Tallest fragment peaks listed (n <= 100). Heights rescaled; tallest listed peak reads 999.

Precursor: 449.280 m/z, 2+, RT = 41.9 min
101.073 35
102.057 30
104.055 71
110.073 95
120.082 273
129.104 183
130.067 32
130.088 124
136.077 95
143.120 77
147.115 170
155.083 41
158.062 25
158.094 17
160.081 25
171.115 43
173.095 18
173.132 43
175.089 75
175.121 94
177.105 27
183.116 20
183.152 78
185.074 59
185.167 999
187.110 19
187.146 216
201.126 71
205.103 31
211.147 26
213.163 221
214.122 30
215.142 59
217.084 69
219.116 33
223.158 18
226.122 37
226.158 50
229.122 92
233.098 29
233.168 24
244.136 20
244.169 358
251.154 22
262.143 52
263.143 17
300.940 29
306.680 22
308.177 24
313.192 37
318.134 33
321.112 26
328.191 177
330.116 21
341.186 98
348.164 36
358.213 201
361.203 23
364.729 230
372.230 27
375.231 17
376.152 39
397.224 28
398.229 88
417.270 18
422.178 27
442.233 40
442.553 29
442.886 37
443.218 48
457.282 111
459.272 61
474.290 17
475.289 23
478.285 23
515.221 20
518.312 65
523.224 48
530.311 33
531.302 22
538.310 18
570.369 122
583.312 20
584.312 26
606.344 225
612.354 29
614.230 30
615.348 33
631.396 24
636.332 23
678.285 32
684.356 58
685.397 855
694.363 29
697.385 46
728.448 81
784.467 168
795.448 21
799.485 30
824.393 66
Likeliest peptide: LVDLVNPK
Conf.: 99%
Alternative assignments: nothing close
Mods: none; Calculated monoisotopic mass: 896.5331 Da; Protein match: C40 family peptidase (KIJ12_00720, A0A9Q3SX28); Measured neutral mass: 896.545 Da; Stretches of unproven order: none
What each peak is:
| m/z | ion |
|---|---|
| 129.104 | y(1)-H2O |
| 130.088 | y(1)-NH3 |
| 147.115 | y(1) |
| 185.167 | a(2) |
| 201.126 | int. DL-CO |
| 213.163 | b(2) |
| 214.122 | int. VN |
| 226.158 | y(2)-H2O |
| 229.122 | int. DL |
| 244.169 | y(2) |
| 328.191 | b(3) |
| 341.186 | y(3)-NH3 |
| 358.213 | y(3) |
| 442.233 | int. DLVN |
| 457.282 | y(4) |
| 570.369 | y(5) |
| 685.397 | y(6) |
| 784.467 | y(7) |

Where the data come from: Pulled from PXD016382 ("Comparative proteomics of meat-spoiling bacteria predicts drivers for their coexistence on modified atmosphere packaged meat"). Sample details: material: bacterial cells; medium: meat simulation medium; time: exponential growth phase. Protein cleavage by trypsin. Instrument: Q Exactive HF-X (fragmentation by HCD).